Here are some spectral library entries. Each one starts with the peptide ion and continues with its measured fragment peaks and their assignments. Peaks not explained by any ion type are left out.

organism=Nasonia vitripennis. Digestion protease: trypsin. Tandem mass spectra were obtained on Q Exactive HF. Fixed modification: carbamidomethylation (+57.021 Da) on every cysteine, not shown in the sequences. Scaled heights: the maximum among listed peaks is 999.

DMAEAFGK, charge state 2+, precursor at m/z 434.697
84.081 471 imm K-17
88.040 160 a1
102.055 140 imm E
104.053 163 imm M
120.081 447 imm F
129.102 776 y1-18
130.086 358 y1-17
147.113 629 y1
186.123 248 y2-18
187.107 528 y2-17
204.134 674 y2
219.080 999 a2
247.074 232 b2
272.124 158 int. AEA
351.202 187 y3
405.208 149 y4-17
422.239 228 y4
551.280 157 y5
622.319 347 y6
Est. probability: 0.99

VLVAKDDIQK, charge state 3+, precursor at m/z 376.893
84.081 157 imm K-17
86.097 999 imm L/I
129.102 562 y1-18
130.086 106 y1-17
147.113 218 y1
185.165 591 a2
213.160 195 b2
373.707 100 y6^2
409.222 202 y7^2
458.759 200 y8^2
515.296 87 y9^2
618.311 140 y5
746.400 124 y6
817.438 282 y7
Est. probability: 0.99

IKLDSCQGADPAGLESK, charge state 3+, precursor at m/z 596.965
129.066 82 int. GA
129.102 856 y1-18
130.086 155 y1-17
147.113 173 y1
186.087 140 int. QG
215.139 228 int. LE-28
226.119 110 int. PAG
234.145 237 y2
242.186 90 b2
243.134 108 int. LE
345.180 112 y3-18
351.195 417 y7^2
533.291 269 y5
604.335 206 y6
701.381 999 y7
717.362 53 b6
816.411 267 y8
845.419 97 b7
944.468 182 y10
1088.503 138 b10
Est. probability: 0.99